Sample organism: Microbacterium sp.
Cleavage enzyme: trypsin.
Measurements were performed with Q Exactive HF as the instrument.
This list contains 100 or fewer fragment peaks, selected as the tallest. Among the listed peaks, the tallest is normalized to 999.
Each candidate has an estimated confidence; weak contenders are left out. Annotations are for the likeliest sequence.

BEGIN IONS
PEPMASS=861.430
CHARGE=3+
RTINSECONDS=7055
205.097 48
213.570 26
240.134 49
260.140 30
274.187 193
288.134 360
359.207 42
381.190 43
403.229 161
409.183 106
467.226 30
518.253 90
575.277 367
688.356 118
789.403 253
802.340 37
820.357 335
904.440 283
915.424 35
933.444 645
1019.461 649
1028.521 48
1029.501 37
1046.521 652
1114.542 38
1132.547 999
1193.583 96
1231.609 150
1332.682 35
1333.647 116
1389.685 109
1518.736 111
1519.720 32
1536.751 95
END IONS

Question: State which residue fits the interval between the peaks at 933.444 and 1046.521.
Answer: A difference of 113.077 is observed; it matches leucine or isoleucine (L/I), residue mass 113.084.

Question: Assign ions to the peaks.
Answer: {"y2": 274.19, "y3": 403.23, "y4": 518.25, "y5": 575.28, "y6": 688.36, "y7": 789.40, "y8": 904.44, "y9": 1019.46, "y10": 1132.55, "y11": 1231.61, "y12": 1332.68, "y13": 1389.69, "y14": 1536.75, "b4": 409.18, "b4^2": 205.10, "b8": 820.36, "b9": 933.44, "b9^2": 467.23, "b10": 1046.52, "b11": 1193.58, "y10-H2O": 1114.54, "y14-H2O": 1518.74, "y14-NH3": 1519.72, "b8-H2O": 802.34, "b9-H2O": 915.42, "b10-H2O": 1028.52, "b10-NH3": 1029.50, "b13-H2O": 1333.65, "a4": 381.19}

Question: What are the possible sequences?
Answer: {"EAAHPEANIIFGTVIDDTLGDEVR": "99%"}

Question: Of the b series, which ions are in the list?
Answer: b4, b8, b9, b10 and b11.

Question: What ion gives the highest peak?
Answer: m/z 1132.547 is assigned as y10, that is, the last 10 residues (IDDTLGDEVR), charge 1+.

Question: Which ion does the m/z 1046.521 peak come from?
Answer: That's b10 at m/z 1046.521, in other words the first 10 residues (EAAHPEANII), charge 1+.

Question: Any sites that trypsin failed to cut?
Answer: Missed cleavages: none.